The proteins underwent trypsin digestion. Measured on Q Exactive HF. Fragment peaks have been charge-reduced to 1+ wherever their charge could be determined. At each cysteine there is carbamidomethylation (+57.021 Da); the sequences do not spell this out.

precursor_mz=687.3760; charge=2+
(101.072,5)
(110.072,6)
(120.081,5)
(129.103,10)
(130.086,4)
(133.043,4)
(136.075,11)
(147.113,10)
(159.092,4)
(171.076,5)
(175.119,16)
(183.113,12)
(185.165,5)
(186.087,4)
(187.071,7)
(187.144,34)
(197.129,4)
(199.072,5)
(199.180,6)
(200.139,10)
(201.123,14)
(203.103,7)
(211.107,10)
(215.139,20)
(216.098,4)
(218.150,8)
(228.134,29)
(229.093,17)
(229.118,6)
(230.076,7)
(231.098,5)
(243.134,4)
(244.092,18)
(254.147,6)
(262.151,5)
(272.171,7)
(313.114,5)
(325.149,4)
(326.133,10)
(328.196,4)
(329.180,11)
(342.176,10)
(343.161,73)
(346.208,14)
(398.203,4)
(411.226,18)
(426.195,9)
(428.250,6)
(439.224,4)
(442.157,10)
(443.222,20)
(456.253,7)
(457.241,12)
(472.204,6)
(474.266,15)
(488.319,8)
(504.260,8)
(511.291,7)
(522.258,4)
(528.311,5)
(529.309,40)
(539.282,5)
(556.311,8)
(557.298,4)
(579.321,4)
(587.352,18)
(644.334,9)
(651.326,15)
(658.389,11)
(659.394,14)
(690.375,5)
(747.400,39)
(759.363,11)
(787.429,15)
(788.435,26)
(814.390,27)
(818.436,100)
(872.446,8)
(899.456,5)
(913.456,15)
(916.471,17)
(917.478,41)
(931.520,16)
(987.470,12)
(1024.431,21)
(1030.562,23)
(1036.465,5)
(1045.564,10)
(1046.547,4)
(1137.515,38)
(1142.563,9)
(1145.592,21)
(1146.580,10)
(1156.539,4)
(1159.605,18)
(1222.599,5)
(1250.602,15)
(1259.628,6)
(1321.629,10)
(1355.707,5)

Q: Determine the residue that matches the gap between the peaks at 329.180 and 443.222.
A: The gap amounts to 114.042; the matching residue is asparagine (N) at residue mass 114.043.

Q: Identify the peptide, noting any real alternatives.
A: TLNNIAGSDLLSR - 0.99

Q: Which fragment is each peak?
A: 818.436 (y8), 747.400 (y7), 187.144 (a2), 443.222 (b4), 215.139 (b2), 1159.605 (y11), 931.520 (y9), 175.119 (y1), 329.180 (b3), 1045.564 (y10), 342.176 (internal LNN), 426.195 (b4-NH3), 488.319 (y4), 556.311 (b5), 690.375 (y6), 262.151 (y2), 528.311 (a5), 539.282 (b5-NH3), 197.129 (b2-H2O), 216.098 (internal AGS)

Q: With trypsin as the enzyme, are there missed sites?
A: Count: 0.